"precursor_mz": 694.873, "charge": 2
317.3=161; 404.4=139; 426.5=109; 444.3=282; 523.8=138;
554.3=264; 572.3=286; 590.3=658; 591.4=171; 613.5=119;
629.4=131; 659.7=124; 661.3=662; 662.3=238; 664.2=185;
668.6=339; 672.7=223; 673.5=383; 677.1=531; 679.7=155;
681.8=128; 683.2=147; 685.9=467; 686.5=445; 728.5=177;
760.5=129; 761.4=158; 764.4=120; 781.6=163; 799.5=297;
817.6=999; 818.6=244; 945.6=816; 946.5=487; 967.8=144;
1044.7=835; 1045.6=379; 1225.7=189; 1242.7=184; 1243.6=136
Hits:
1. TSGVVQGVASVAE[Carbamidomethyl]K - 0.70
Measured neutral mass: 1387.731 Da
What each peak is:
317.3=161 a4; 404.4=139 y3; 426.5=109 n/a; 444.3=282 b5; 523.8=138 n/a;
554.3=264 b6-H2O; 572.3=286 n/a; 590.3=658 y5; 591.4=171 y5 isotope; 613.5=119 n/a;
629.4=131 b7; 659.7=124 n/a; 661.3=662 y6; 662.3=238 y6 isotope; 664.2=185 n/a;
668.6=339 n/a; 672.7=223 n/a; 673.5=383 n/a; 677.1=531 n/a; 679.7=155 n/a;
681.8=128 n/a; 683.2=147 n/a; 685.9=467 precursor-H2O^2+; 686.5=445 n/a; 728.5=177 b8;
760.5=129 y7; 761.4=158 n/a; 764.4=120 n/a; 781.6=163 b9-H2O; 799.5=297 b9;
817.6=999 y8; 818.6=244 y8 isotope; 945.6=816 y9; 946.5=487 y9 isotope; 967.8=144 n/a;
1044.7=835 y10; 1045.6=379 y10 isotope; 1225.7=189 b13-NH3; 1242.7=184 b13; 1243.6=136 b13 isotope

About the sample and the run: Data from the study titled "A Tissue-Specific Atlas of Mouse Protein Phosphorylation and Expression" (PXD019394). organism=Mus musculus. Recorded for this sample: run type: fraction series; material: brain; extract: whole proteome, in-gel tryptic digest; fraction: 12. Cleaved with trypsin. Recorded with CID fragmentation (instrument: LTQ Orbitrap). Fragment tolerance: 0.5 m/z.